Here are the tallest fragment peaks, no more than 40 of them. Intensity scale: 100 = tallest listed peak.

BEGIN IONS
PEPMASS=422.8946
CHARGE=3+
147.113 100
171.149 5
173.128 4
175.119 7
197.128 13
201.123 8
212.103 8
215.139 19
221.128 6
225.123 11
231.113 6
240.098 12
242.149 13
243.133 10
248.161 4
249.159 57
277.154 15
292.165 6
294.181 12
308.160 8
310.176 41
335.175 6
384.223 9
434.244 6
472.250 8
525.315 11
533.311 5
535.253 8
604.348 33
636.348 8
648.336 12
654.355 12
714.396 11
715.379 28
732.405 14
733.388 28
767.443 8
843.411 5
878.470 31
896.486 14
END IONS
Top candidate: EQIEIEHQLK [very strong]
Modifications: none | Molecular formula: C55H91N15O19 | Calculated monoisotopic mass: 1265.6616 Da | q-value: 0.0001 | Protein: Protein kinase domain-containing protein (gck-4, A0A4V0IKG6) | Taxon: Caenorhabditis elegans | Precursor neutral mass: 1265.662 Da | Stretches of unproven order: E1-I3, H7-L9
Ion assignments: 147.113 y1, 240.098 b2-H2O, 384.223 y6^2+, 525.315 y4, 636.348 y5-H2O, 654.355 y5, 767.443 y6, 878.470 y7-H2O, 896.486 y7

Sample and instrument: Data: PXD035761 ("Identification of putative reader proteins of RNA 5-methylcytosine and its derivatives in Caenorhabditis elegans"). Organism: Caenorhabditis elegans. The sample: material: whole worm lysate, RNA bait pulldown; time: gravid adult; medium: NGM plates with E. coli HB101. Cleavage enzyme: trypsin. These spectra were measured on Q Exactive. Multiply charged fragments may be listed at their singly charged m/z, since the data were charge-deconvoluted.